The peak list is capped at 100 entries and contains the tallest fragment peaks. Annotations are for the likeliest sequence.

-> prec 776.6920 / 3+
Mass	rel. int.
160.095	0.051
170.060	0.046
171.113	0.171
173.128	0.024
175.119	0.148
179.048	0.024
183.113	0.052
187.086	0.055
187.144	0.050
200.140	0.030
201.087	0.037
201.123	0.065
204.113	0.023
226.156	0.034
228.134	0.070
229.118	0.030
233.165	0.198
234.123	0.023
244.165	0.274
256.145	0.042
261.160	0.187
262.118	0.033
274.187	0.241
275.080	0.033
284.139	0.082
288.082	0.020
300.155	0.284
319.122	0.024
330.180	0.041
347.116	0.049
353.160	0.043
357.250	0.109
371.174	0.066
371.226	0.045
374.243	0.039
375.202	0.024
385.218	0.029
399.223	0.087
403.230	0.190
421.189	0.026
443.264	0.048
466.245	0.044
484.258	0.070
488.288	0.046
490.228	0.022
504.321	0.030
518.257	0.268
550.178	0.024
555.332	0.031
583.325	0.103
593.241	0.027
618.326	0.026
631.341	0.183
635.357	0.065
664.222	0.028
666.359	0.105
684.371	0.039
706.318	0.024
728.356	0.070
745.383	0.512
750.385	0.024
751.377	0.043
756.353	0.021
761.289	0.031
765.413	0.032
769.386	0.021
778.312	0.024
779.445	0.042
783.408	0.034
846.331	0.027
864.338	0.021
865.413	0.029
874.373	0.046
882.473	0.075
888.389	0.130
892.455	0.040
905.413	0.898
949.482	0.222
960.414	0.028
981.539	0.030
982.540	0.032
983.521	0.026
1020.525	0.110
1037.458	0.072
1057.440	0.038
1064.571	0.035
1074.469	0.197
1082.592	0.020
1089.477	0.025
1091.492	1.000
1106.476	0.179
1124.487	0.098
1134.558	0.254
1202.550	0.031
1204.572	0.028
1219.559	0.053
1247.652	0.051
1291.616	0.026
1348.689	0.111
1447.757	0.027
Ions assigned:
y1 +R 175.119
y2 +V 274.187
y3 +E 403.230
y4 +D 518.257
y5 +L 631.341
y6 +N 745.383
y7 +C[+57.0215] 905.413
y8 +W 1091.492
y9 +I 1204.572
y10 +S 1291.616
b2 +FL 261.160
b3 +L 374.243
b4 +N 488.288
b5 +F 635.357
b6 +D 750.385
b7 +D 865.413
b9 +GD 1037.458
b10 +S 1124.487
y3-H2O 385.218
y6-NH3 728.356
y7-NH3 888.389
y8-NH3 1074.469
b5-NH3 618.326
b10-H2O 1106.476
b11-H2O 1219.559
a2 233.165
internal-SI-CO 173.128
internal-SI-H2O 183.113
internal-LN-CO 200.140
internal-SI 201.123
internal-LN 228.134
internal-LD 229.118
internal-NF-CO 234.123
internal-NF 262.118
internal-C[+57.0215]N 275.080
internal-DDG 288.082
internal-WC[+57.0215]-CO 319.122
internal-WC[+57.0215] 347.116
internal-LNF 375.202
internal-LNFD 490.228
Call: FLLNFDDGDSIWC[+57.0215]NLDEVR
Match probability: 99%
Elemental formula: C103H150N26O34S
Calculated monoisotopic mass: 2327.0528 Da
Cleavages seen: 16 of 18
Source protein: Tudor domain-containing protein (NEMVEDRAFT_v1g248107, A7SYL7)
Protein positions: 16-34
Species: Nematostella vectensis
Measured neutral mass: 2327.054 Da
Order taken from the database: F1-L2, G8-D9

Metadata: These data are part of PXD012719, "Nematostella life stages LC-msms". The sample derives from Nematostella vectensis. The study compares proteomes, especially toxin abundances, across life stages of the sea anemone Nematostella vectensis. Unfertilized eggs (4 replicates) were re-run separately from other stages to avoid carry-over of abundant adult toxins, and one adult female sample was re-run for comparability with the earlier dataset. The proteins were cleaved with trypsin. Mass spectrometer used: Q Exactive. Note that fragments of known charge are reported as if singly charged.